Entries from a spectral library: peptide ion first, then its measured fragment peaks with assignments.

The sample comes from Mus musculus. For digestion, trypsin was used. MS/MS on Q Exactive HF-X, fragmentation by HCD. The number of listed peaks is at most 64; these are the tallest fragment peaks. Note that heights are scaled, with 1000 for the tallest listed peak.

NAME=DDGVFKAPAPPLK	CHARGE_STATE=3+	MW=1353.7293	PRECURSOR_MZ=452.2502
m/z | rel_int | annotation
98.024 | 15 | 
99.055 | 13 | 
120.081 | 454 | imm(F)
129.102 | 1000 | y1-18
147.113 | 219 | y1
159.092 | 145 | 
169.097 | 135 | AP internal
185.056 | 585 | 
203.066 | 360 | a2
207.113 | 113 | 
227.655 | 122 | y4^2+
231.061 | 341 | b2
276.170 | 328 | FK internal
288.082 | 247 | b3
311.699 | 123 | y6^2+
323.135 | 85 | 
326.207 | 134 | 
341.145 | 100 | 
347.207 | 89 | FKA internal
357.250 | 248 | y3
436.292 | 64 | y4-18
454.302 | 979 | y4
485.293 | 62 | 
503.297 | 88 | 
506.306 | 111 | 
525.339 | 100 | y5
562.844 | 83 | y11^2+
589.327 | 83 | 
622.392 | 339 | y6
671.389 | 77 | 
678.360 | 42 | 
693.428 | 265 | y7
715.338 | 97 | b7-18
719.421 | 107 | 
733.349 | 117 | b7
790.460 | 54 | 
791.445 | 57 | 
801.429 | 19 | 
821.521 | 56 | y8
845.484 | 22 | 
901.447 | 13 | b9
968.597 | 36 | y9
//
P(correct): 99%

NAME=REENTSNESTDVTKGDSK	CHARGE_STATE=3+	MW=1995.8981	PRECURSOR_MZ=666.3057
m/z | rel_int | annotation
147.113 | 182 | y1
171.076 | 102 | TS-18 internal
175.120 | 347 | 
185.128 | 76 | 
189.087 | 88 | TS internal
199.071 | 82 | 
214.606 | 171 | 
216.135 | 154 | y2-18
225.041 | 85 | 
230.151 | 145 | TK internal
234.145 | 1000 | y2
244.093 | 249 | EN internal
306.640 | 68 | b5-18^2+
318.176 | 70 | y6^2+
341.019 | 72 | 
341.149 | 103 | 
355.073 | 182 | 
359.029 | 672 | 
402.197 | 124 | TKGD internal
406.194 | 251 | y4
407.179 | 116 | b7-18^2+
415.192 | 101 | b3
429.091 | 196 | 
480.708 | 130 | b8^2+
529.238 | 174 | b4
534.293 | 208 | y5
541.221 | 102 | 
559.231 | 111 | 
575.286 | 106 | 
589.268 | 157 | 
635.339 | 450 | y6
717.317 | 500 | b6
734.391 | 220 | 
772.394 | 836 | 
831.359 | 510 | b7
849.434 | 399 | y8
882.389 | 364 | b16^2+
932.407 | 108 | a8
950.481 | 369 | y9
960.399 | 305 | b8
985.482 | 66 | 
1029.418 | 64 | b9-18
1030.410 | 82 | b9-17
1037.515 | 407 | y10
1047.426 | 105 | b9
1117.484 | 66 | 
1148.507 | 75 | 
1159.525 | 130 | 
1166.535 | 65 | 
1263.519 | 242 | b11
1264.500 | 107 | 
1281.571 | 40 | 
1362.563 | 99 | b12
1369.992 | 33 | 
1463.583 | 55 | 
1464.604 | 47 | 
1793.918 | 32 | 
//
P(correct): 99%